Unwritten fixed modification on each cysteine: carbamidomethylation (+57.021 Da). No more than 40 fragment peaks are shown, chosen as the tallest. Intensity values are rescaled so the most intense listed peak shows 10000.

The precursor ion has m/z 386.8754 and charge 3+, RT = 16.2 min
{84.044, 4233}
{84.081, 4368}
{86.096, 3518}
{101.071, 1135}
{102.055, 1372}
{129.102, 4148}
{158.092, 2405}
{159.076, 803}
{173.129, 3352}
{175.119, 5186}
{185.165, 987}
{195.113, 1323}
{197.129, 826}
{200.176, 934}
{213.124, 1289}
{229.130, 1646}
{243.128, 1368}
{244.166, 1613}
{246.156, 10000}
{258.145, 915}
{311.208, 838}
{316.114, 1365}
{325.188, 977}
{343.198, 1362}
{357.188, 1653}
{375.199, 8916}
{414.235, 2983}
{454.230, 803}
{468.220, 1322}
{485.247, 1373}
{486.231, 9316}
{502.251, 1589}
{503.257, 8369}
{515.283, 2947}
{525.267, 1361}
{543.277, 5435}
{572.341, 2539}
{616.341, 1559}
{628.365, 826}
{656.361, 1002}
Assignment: KVDAELQEAR
Estimated confidence: confident
Alternative assignments: none
Formula: C48H83N15O18 | Calculated mass: 1157.6041 Da | Bonds covered: 7 of 9 | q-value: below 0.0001 | Protein: ATP synthase subunit b', chloroplastic (KIW84_020201, A0A9D5B718) | Residues: 226-235 | Measured neutral mass: 1157.604 Da
Ion assignments: {"84.04": "imm E-H2O", "84.08": "imm K-NH3", "86.10": "imm L/I", "101.07": "imm Q", "102.06": "imm E", "158.09": "y1-NH3", "175.12": "y1", "200.18": "a2", "229.13": "y2-NH3", "243.13": "y4-H2O++", "246.16": "y2", "316.11": "int(DAE)", "325.19": "b3-H2O", "343.20": "b3", "357.19": "y3-H2O", "375.20": "y3", "414.24": "b4", "485.25": "y4-H2O", "486.23": "y4-NH3", "503.26": "y4", "515.28": "a5", "525.27": "b5-H2O", "543.28": "b5", "616.34": "y5", "628.37": "a6", "656.36": "b6"}

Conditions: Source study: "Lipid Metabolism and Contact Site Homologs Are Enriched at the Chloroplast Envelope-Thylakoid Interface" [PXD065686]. The sample was obtained from Lathyrus oleraceus. Experimental condition: material: chloroplast membrane fraction; extract: sucrose gradient membrane fraction, in-gel tryptic digest. Proteins were subjected to digestion with trypsin. MS/MS acquired on Orbitrap Eclipse.